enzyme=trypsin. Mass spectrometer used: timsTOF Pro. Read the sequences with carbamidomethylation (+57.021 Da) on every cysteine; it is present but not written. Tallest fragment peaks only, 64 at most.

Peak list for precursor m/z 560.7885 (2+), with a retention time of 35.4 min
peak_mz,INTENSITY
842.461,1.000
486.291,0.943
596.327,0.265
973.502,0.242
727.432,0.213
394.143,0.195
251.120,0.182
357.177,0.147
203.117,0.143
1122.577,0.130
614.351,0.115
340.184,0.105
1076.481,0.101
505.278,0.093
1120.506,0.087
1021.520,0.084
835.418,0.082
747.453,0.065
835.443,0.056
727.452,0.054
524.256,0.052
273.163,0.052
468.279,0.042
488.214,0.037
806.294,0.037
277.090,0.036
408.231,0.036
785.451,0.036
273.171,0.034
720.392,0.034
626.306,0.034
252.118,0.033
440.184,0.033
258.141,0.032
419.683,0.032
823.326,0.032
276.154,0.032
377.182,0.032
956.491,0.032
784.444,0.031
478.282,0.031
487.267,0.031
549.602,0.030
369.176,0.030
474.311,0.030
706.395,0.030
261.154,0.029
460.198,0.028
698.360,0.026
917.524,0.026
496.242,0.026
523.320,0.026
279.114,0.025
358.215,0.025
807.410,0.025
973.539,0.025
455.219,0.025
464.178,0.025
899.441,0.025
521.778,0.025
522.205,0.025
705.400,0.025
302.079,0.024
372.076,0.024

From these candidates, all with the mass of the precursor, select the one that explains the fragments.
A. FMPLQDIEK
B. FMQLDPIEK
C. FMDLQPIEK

Candidate C.

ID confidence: 0.99
Annotation: 251.120 (a2), 258.141 (y2-H2O), 276.154 (y2), 279.114 (b2), 340.184 (internal PIE), 357.177 (internal DLQ), 394.143 (b3), 468.279 (y4-H2O), 486.291 (y4), 488.214 (internal MDLQ), 614.351 (y5), 727.432 (y6), 842.461 (y7), 973.502 (y8)